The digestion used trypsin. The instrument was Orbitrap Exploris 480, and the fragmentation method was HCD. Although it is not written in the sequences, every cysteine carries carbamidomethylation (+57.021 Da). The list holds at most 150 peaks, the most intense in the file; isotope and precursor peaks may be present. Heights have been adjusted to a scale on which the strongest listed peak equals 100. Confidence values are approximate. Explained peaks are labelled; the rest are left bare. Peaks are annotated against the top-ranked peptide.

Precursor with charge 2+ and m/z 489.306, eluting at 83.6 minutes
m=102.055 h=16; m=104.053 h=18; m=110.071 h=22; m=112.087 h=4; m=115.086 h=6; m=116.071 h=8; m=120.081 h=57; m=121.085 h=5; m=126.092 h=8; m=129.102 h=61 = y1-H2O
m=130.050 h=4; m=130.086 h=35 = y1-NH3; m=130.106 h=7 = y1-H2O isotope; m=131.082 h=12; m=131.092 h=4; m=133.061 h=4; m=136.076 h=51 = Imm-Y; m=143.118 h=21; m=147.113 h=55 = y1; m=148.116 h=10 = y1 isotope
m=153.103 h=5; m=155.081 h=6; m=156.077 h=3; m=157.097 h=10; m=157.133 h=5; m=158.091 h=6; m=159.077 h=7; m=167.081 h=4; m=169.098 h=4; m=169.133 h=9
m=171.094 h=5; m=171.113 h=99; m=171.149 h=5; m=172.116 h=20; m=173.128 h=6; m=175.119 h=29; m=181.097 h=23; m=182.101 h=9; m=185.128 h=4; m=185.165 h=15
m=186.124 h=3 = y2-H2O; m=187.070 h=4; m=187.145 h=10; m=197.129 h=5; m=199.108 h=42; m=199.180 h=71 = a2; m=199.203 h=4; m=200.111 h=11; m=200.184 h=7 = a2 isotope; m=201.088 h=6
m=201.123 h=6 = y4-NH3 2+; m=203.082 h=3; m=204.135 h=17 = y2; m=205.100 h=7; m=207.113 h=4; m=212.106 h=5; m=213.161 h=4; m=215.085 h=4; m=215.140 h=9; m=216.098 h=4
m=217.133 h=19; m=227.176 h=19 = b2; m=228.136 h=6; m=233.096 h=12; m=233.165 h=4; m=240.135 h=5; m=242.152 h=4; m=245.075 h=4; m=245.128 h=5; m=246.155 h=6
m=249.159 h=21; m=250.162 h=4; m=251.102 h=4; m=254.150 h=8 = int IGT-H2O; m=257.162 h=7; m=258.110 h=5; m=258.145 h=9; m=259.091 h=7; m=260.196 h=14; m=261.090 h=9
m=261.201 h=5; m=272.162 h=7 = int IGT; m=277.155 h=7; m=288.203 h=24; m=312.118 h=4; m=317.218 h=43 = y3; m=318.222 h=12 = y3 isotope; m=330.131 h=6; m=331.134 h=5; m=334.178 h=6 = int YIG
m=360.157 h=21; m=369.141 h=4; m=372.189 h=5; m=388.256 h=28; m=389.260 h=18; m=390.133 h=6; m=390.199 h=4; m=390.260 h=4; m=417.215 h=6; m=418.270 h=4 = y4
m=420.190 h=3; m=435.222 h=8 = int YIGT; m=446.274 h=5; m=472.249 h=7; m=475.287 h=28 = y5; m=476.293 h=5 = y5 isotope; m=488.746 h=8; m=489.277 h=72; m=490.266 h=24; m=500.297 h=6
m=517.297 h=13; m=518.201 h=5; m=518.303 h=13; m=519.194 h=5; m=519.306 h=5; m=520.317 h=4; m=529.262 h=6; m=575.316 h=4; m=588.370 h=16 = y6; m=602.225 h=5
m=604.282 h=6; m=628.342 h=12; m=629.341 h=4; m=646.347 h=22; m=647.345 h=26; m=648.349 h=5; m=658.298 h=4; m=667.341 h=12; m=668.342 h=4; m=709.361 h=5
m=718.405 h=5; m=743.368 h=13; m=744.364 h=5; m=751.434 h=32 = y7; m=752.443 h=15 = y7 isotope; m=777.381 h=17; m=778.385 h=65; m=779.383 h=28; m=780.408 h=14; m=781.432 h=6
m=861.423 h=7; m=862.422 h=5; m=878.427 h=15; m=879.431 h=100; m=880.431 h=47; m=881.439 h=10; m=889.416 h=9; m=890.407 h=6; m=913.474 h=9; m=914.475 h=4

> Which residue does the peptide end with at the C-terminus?
Lysine (K)

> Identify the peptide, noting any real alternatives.
1) LIYIGTLGK (confidence 98%)

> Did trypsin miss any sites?
Missed sites: 0.

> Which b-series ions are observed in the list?
b2.

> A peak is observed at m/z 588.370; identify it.
m/z 588.370 is due to y6, that is, the last 6 residues (IGTLGK), charge 1+.

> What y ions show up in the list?
y1, y2, y3, y4, y5, y6 and y7.